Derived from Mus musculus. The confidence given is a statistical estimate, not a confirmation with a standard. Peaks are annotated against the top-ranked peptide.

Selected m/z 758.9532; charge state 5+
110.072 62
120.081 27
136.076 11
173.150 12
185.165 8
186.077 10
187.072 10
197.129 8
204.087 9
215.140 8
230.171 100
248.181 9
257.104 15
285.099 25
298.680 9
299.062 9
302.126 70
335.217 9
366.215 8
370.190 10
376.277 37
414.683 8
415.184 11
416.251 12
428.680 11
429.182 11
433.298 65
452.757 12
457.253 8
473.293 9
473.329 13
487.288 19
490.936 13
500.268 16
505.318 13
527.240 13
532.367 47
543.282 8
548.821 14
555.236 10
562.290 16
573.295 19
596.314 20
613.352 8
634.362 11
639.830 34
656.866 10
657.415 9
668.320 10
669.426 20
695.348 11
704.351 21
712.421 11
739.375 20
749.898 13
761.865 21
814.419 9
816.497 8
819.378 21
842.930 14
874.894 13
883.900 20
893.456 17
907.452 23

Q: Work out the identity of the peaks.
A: 230.171 tag ion; 110.072 immonium H; 376.277 y1; 639.830 y9++; 120.081 immonium F; 907.452 b12-H3PO4++; 819.378 y12++; 704.351 y10++; 761.865 y11++; 596.314 y8++; 739.375 b4; 883.900 y13++; 487.288 b2; 548.821 b5++; 842.930 b11-H3PO4++; 749.898 b9-H3PO4++; 505.318 y2; 874.894 y13-H2O++; 452.757 y5++; 416.251 b1; 634.362 y3; 695.348 y10-H2O++; 656.866 b7-H3PO4++; 370.190 b4++; 187.072 int GE; 473.293 int DK[+229.1629]; 814.419 b10-H3PO4++; 366.215 b5+++; 613.352 b6-H2O++

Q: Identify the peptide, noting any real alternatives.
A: [+229.1629]-WAHDK[+229.1629]FS[+79.9663]GEEGEIEDDESGTENREEK[+229.1629]
Probability: 99%